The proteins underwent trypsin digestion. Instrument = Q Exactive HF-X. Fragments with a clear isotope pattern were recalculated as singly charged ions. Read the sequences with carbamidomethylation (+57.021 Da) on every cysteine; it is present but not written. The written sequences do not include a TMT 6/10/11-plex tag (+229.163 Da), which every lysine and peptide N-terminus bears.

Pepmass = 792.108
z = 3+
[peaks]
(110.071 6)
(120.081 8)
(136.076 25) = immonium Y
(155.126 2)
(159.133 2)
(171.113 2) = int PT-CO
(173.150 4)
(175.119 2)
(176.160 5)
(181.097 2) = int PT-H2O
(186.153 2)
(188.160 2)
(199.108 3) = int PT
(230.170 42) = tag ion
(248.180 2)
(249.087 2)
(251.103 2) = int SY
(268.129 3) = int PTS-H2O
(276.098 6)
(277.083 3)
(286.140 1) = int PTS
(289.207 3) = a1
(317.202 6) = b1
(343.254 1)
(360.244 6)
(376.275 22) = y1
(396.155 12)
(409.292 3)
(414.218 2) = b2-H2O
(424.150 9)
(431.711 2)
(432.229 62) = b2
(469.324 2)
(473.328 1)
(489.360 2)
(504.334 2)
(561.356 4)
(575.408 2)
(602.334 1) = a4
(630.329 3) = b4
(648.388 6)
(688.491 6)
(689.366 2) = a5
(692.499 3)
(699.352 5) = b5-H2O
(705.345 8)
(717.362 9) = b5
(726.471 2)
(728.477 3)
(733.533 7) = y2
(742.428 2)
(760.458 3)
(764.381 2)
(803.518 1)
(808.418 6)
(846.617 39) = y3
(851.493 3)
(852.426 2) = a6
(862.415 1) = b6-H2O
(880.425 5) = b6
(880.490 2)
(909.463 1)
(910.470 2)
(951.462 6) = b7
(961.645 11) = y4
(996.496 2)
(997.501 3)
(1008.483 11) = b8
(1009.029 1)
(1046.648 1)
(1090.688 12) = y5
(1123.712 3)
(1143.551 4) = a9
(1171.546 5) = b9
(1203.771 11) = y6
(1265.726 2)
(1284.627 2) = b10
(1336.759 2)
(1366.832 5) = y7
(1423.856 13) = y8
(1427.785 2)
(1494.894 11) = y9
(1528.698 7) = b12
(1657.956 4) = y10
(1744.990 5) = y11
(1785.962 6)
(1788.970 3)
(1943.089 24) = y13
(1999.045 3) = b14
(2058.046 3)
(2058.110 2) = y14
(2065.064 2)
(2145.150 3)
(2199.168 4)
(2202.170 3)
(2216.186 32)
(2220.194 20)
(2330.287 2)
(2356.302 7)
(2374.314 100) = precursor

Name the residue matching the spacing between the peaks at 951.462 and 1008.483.
The difference is 57.021, which corresponds to glycine (G), residue mass 57.021.

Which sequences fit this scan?
  SDPTSYAGYIEDLKK (99%)

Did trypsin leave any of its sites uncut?
Missed after K14; count 1.

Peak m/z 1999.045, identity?
Peak at m/z 1999.045, assigned b14: the first 14 residues (SDPTSYAGYIEDLK), charge 1+.